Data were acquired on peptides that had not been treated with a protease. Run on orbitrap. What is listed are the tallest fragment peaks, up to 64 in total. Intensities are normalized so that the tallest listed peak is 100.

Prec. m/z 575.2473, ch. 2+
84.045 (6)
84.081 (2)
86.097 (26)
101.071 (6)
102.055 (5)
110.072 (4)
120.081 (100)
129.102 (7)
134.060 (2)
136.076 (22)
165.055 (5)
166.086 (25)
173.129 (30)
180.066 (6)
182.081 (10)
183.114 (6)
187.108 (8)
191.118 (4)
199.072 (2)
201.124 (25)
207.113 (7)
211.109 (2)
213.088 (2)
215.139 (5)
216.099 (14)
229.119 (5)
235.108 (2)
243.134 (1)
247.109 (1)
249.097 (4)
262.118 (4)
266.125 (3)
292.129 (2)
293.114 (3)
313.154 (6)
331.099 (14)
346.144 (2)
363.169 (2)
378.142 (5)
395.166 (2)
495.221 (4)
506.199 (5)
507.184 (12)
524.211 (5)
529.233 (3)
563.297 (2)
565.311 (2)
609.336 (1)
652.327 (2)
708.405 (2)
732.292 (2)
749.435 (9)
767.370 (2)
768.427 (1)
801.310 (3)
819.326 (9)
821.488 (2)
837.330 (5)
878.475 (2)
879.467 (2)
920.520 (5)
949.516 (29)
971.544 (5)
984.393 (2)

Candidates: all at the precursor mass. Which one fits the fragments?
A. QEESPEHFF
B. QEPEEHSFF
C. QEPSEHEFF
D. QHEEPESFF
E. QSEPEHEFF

D

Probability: 0.99
Peak annotations:
ion	m/z
E-H2O immonium	84.05
a1	101.07
E immonium	102.06
H immonium	110.07
F immonium	120.08
y1	166.09
b2-NH3	249.10
b2	266.13
y2	313.15
b3-NH3	378.14
b3	395.17
b4-H2O	506.20
b4-NH3	507.18
b4	524.21
y4	529.23
b6-H2O	732.29
b7-H2O	819.33
b7	837.33
b8	984.39